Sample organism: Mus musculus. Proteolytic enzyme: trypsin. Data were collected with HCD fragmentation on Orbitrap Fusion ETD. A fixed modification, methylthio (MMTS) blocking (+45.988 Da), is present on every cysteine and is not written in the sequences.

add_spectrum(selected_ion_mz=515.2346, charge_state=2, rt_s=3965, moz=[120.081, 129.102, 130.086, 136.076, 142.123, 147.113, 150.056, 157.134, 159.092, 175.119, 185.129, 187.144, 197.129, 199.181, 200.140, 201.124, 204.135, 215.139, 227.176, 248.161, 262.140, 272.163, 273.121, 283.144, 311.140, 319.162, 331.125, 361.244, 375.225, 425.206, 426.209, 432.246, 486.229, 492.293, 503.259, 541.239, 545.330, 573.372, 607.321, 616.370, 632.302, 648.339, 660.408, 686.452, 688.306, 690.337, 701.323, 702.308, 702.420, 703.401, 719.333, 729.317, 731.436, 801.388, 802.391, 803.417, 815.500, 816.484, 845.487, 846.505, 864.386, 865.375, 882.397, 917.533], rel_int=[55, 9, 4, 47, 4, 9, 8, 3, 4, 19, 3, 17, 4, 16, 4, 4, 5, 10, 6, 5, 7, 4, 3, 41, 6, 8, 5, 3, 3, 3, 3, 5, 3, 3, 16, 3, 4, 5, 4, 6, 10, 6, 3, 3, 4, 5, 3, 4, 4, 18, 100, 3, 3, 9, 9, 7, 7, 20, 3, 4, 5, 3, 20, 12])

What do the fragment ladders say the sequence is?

Neutral mass 1028.455 Da (precursor m/z 515.2346, 2+).

With water plus a proton (19.018) as the starting point, the y ladder from the C-terminus reads:
y1 175.119: +156.101 = R
y? 503.259: +328.140 = a stretch of undetermined residues
y? 632.302: +129.043 = E
y? 719.333: +87.031 = S
y? 882.397: +163.064 = Y
Difference between MH+ and the last y ion: 147.06 = F

Sequence with mass gaps: FYSE(328.140 Da)R.

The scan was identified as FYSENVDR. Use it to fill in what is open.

328.140: NVD, 328.138 by calculation
Its calculated mass is 1028.456 Da, and the precursor gives 1028.455.

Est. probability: 99%
Marked peaks: 719.333 is y6, 120.081 is imm(F), 136.076 is imm(Y), 283.144 is a2, 882.397 is y7, 175.119 is y1, 503.259 is y4, 632.302 is y5, 311.140 is b2, 864.386 is y7-18, 331.125 is SEN internal, 702.308 is y6-17, 865.375 is y7-17, 701.323 is y6-18, 486.229 is y4-17, 273.121 is y2-17